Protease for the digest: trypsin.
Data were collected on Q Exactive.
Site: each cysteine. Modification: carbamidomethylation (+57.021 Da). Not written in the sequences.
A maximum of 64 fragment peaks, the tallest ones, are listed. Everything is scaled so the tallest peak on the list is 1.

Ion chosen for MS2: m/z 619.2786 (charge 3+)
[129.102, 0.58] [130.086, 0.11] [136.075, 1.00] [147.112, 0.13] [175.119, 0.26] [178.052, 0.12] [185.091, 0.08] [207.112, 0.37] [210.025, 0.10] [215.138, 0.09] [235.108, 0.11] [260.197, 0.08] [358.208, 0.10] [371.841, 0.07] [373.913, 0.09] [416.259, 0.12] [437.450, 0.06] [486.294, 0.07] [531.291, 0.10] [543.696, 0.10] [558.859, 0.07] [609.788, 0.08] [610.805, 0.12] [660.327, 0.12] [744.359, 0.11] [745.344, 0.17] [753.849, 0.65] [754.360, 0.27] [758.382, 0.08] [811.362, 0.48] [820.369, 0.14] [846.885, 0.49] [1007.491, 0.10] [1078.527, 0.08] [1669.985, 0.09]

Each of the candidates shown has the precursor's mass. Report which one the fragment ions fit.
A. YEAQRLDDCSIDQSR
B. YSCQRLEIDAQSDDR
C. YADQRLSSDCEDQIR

Choose C, YADQRLSSDCEDQIR. Match counts for b and y ions: 2 for A, 2 for B and 9 for C.

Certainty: 99%
Fragment ions: 175.119: y1; 416.259: y3; 531.291: y4; 660.327: y5; 820.369: y6; 753.849: y12++; 811.362: y13++; 846.885: y14++; 235.108: b2; 745.344: y12-NH3++; 207.112: a2; 136.075: imm Y